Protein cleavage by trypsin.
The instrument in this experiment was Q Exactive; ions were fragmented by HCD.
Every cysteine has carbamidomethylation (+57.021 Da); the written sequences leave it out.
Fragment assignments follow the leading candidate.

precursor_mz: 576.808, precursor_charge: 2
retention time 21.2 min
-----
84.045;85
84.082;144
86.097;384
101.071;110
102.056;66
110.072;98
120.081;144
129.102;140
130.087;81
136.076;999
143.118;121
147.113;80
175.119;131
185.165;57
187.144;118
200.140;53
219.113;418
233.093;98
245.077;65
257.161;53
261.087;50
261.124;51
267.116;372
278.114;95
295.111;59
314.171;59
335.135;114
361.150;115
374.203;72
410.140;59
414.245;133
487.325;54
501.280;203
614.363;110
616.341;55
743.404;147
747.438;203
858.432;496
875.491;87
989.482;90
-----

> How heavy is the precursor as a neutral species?
Multiplying (m/z − 1.00728) by 2 gives a neutral mass of 1151.601 Da.

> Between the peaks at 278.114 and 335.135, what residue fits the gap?
A residue mass of 57.021, that of glycine (G), matches the observed gap of 57.021.

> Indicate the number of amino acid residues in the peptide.
10 residues.

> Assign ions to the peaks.
immonium Q-NH3 (84.045), immonium K-NH3 (84.082), immonium L/I (86.097), immonium Q (101.071), y_1-H2O (129.102), y_1-NH3 (130.087), immonium Y (136.076), y_1 (147.113), y_2-H2O (257.161), b_2-NH3 (261.087), b_2 (278.114), b_3 (335.135), y_4 (487.325), y_6 (747.438), y_8 (875.491), b_9-NH3 (989.482)

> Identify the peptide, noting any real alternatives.
YNGAPYIVQK (99%)
Probable second peptide in the scan: YMDELSPAAR/2 at m/z 576.77, with y_1 (175.119), b_2 (295.111), b_3 (410.140), y_4 (414.245), y_5 (501.280), y_6 (614.363), y_7 (743.404), y_8 (858.432)